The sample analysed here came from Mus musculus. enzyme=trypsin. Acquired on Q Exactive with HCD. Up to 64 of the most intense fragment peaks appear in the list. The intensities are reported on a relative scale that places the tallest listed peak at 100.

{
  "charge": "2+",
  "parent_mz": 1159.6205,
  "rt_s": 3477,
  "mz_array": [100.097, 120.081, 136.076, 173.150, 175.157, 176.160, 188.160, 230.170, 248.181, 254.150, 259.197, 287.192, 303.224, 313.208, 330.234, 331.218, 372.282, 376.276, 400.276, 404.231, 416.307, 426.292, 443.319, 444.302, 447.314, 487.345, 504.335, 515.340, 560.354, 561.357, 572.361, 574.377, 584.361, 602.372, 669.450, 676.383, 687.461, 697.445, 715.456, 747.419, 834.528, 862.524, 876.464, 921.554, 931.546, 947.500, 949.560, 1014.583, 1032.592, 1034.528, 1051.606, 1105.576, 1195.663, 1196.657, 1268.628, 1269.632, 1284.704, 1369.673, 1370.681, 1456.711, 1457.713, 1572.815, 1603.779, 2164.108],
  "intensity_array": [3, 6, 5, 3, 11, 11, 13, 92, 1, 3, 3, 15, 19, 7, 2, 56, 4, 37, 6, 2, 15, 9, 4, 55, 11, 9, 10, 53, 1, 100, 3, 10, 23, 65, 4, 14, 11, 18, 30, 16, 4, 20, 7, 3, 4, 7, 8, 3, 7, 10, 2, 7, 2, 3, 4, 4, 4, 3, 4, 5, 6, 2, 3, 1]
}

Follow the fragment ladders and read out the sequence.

Precursor m/z = 1159.6205, charge = 2+, neutral mass = 2317.226 Da.

The y series is read from the C-terminus and starts from water plus a proton (19.018):
y1 376.276: +357.258 = K(+229.16)
y2 447.314: +71.038 = A
y3 504.335: +57.021 = G
y4 561.357: +57.022 = G
y5 676.383: +115.026 = D
y6 747.419: +71.036 = A
y7 876.464: +129.045 = E
y8 947.500: +71.036 = A
y9 1034.528: +87.028 = S
y10 1105.576: +71.048 = A
y11 1268.628: +163.052 = Y
y12 1369.673: +101.045 = T
y13 1456.711: +87.038 = S
y14 1603.779: +147.068 = F
From the final y ion to the whole peptide (MH+): 714.45 = a gap of unknown composition

b-ion series, N-terminus onward, starting at 1.007 (a proton):
b1 331.218: +330.211 = T with the terminal +229.16
b2 444.302: +113.084 = L/I
b3 515.340: +71.038 = A
b4 602.372: +87.032 = S
b5 715.456: +113.084 = L/I
b6 862.524: +147.068 = F
b7 949.560: +87.036 = S
b 1284.704: +335.144 = a gap of unknown composition

The matching peptide is [TMT6plex]-TLASLFSTYASAEADGGAK[TMT6plex]; 2317.221 Da is its calculated mass. The masses do not tell L from I, so that choice is not read from the ladders.

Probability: 99%
Explained peaks: imm F = 120.081 | imm Y = 136.076 | tag ion = 230.170 | a1 = 303.224 | b1 = 331.218 | y1 = 376.276 | a2 = 416.307 | b2-18 = 426.292 | b2 = 444.302 | y2 = 447.314 | a3 = 487.345 | y3 = 504.335 | b3 = 515.340 | y4 = 561.357 | a4 = 574.377 | b4-18 = 584.361 | b4 = 602.372 | y5 = 676.383 | a5 = 687.461 | b5-18 = 697.445 | b5 = 715.456 | y6 = 747.419 | a6 = 834.528 | b6 = 862.524 | y7 = 876.464 | b7-18 = 931.546 | y8 = 947.500 | b7 = 949.560 | b8-18 = 1032.592 | y9 = 1034.528 | y10 = 1105.576 | b9-18 = 1195.663 | b9-18 M+1 = 1196.657 | y11 = 1268.628 | y11 M+1 = 1269.632 | b10 = 1284.704 | y12 = 1369.673 | y12 M+1 = 1370.681 | y13 = 1456.711 | y13 M+1 = 1457.713 | y14 = 1603.779